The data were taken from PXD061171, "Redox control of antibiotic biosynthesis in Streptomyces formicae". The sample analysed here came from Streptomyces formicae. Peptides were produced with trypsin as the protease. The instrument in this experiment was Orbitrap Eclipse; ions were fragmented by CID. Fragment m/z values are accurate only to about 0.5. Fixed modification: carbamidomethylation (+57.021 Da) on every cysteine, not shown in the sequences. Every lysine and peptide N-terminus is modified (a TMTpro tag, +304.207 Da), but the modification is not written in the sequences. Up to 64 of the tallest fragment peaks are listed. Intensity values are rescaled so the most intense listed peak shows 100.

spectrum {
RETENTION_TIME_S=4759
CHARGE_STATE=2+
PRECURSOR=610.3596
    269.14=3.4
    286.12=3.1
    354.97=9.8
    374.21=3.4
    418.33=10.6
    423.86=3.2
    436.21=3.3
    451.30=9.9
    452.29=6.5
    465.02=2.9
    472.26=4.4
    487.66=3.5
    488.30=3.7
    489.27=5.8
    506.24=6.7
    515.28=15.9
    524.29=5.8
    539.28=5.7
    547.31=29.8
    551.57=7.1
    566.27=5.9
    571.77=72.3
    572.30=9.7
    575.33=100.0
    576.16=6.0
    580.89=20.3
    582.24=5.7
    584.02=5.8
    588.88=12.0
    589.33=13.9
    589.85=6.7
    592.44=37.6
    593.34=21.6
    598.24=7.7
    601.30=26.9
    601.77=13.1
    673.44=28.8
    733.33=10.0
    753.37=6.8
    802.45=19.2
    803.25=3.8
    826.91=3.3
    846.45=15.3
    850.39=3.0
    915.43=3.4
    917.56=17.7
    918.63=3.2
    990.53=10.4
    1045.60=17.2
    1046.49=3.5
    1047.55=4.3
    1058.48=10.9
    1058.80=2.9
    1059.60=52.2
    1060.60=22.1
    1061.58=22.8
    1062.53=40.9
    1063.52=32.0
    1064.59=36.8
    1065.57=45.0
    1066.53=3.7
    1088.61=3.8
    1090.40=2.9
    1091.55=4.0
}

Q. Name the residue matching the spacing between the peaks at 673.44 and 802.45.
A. The residue mass of glutamate (E) is 129.04, which matches the gap of 129.01.

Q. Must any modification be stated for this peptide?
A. Modifications to report: none.

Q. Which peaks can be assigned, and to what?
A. 286.12 [y2-NH3], 374.21 [y3], 418.33 [b1], 547.31 [b2], 601.30 [precursor-H2O++], 673.44 [y5], 733.33 [b3], 802.45 [y6], 803.25 [y6 iso1], 846.45 [b4], 917.56 [b5], 918.63 [b5 iso1], 1045.60 [b6], 1046.49 [b6 iso1]

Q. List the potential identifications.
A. {"LEWLAQR": "secure"}

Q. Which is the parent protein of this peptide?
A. J domain-containing protein (J4032_00335, A0ABY3WHV4), residues 253 to 259; it is shared, with other genes numbering 2.

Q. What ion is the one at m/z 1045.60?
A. The identity of the m/z 1045.60 peak is b6: the first 6 residues (LEWLAQ), charge 1+.